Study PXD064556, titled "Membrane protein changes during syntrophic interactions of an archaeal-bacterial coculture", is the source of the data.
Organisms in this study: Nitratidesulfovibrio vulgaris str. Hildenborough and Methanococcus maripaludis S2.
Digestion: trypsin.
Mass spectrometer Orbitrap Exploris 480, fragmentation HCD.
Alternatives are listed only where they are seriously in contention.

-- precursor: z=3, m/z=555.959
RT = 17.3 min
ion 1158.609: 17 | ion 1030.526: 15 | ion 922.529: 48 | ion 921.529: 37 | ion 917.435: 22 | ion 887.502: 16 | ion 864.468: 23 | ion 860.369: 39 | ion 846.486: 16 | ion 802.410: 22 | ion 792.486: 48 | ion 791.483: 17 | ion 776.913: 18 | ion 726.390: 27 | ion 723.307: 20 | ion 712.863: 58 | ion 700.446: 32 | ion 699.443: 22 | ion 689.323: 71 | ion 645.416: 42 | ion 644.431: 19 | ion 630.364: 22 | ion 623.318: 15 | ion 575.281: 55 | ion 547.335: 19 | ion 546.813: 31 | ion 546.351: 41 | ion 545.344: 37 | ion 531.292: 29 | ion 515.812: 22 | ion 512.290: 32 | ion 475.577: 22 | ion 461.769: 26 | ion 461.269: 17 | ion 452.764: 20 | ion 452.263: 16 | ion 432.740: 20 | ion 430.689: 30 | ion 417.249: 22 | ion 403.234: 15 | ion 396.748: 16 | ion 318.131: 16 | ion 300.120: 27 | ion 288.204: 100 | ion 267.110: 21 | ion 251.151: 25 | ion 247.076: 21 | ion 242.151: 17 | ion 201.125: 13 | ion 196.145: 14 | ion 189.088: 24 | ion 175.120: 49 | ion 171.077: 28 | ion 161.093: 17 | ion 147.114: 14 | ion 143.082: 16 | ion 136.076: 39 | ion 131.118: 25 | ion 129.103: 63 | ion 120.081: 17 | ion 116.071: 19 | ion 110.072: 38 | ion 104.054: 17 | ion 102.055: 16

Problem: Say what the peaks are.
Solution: 102.055 is E immonium, 110.072 is H immonium, 175.120 is y1, 242.151 is b2, 288.204 is y2, 403.234 is y3, 432.740 is b7^2, 475.577 is y12^3, 575.281 is y5, 623.318 is b11-H2O^2, 689.323 is y6, 712.863 is y12^2, 802.410 is y7, 864.468 is b7, 917.435 is y8, 1030.526 is y9, 1158.609 is y10

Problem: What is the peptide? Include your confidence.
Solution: LQHEKLDINGDDLR - 0.99
Likely interfering peptide: STEFVKLER [z=2] - 189.088 is b2, 318.131 is b3, 417.249 is y3, 545.344 is y4, 791.483 is y6